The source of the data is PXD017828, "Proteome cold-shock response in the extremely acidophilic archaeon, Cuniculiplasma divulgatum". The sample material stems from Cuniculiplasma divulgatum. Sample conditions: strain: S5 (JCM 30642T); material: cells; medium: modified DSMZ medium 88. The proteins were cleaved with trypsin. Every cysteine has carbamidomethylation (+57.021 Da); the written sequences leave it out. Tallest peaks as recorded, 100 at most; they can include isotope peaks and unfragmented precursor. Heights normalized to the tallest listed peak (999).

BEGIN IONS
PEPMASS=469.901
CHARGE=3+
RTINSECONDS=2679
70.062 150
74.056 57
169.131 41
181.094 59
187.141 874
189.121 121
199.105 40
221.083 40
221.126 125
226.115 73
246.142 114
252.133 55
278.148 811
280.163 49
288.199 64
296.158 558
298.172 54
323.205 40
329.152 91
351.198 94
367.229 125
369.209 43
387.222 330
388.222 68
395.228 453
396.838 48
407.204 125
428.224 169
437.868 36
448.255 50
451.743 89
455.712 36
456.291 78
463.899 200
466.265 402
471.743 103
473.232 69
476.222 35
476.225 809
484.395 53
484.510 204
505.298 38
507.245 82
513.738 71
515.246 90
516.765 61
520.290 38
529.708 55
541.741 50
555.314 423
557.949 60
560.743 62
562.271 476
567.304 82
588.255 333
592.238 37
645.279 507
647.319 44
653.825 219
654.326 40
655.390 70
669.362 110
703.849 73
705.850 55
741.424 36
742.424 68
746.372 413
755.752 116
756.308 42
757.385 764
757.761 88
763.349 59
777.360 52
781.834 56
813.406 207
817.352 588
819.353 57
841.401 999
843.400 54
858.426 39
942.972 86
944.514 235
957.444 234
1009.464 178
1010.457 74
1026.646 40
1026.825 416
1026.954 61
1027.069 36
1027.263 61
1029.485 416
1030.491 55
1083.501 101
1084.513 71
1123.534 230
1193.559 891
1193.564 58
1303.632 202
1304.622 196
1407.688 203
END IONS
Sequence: TITFKPQYSEHG (doubtful, 35%)
Fragment matches: a2 = 187.141, b3-18 = 298.172, p-18(3+) = 463.899, y8(2+) = 473.232, y5 = 592.238, y11(2+) = 653.825, y11(2+) isotope = 654.326, y7 = 817.352, y10 = 1193.559, p = 1407.688